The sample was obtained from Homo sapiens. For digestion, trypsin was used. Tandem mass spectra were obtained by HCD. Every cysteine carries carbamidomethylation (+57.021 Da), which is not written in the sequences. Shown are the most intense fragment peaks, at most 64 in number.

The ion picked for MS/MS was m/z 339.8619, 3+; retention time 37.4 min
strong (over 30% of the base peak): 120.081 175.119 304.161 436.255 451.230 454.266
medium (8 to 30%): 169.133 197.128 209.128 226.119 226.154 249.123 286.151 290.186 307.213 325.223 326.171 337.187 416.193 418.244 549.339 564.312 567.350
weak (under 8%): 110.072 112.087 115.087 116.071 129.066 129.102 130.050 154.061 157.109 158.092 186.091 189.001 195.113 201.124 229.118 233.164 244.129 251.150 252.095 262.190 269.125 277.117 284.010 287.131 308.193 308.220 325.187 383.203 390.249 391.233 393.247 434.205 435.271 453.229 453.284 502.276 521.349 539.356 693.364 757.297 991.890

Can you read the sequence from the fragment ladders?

Precursor (3+) at m/z 339.8619: neutral mass 1016.564 Da.

Stepping through the y ions from the C-terminus, beginning from water plus a proton (19.018):
y1 175.119: +156.101 = R
y2 304.161: +129.042 = E
y3 451.230: +147.069 = F
y4 564.312: +113.082 = L/I
Last y ion to whole peptide (MH+): 453.26 = a gap, left open

b ladder (N-terminus first), start = proton (1.007):
b2 226.154: +225.147 = a gap that could be K + P
b3 325.223: +99.069 = V
b4 454.266: +129.043 = possibly E
b5 567.350: +113.084 = L/I
Whole peptide (MH+, less water) minus the last b ion: 432.21 = a gap, left open

Together the steps give [225.147 Da]V[129.043 Da]LFER, with each open stretch written as its mass. Each L may be isoleucine.

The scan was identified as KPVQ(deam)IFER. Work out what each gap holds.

KP accounts for the 225.147 gap (calc. 225.148).
Q(deam) accounts for the 129.043 gap (calc. 129.043).
Calculated mass 1016.565 Da; observed 1016.564 Da.

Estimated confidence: 99%
Identified fragments: imm(R-NH3) = 112.087; imm(F) = 120.081; y1-H2O = 157.109; y1-NH3 = 158.092; int(PV-CO) = 169.133; y1 = 175.119; int(PV) = 197.128; int(VQ(deam)-CO) = 201.124; b2-NH3 = 209.128; y3^2 = 226.119; b2 = 226.154; int(VQ(deam)) = 229.118; int(FE-CO) = 249.123; int(FE) = 277.117; y2-H2O = 286.151; y2-NH3 = 287.131; y2 = 304.161; b3-H2O = 307.213; b3-NH3 = 308.193; b3 = 325.223; int(PVQ(deam)) = 326.171; y3-NH3 = 434.205; b4-H2O = 436.255; y3 = 451.230; b4 = 454.266; a5 = 539.356; b5-H2O = 549.339; y4 = 564.312; b5 = 567.350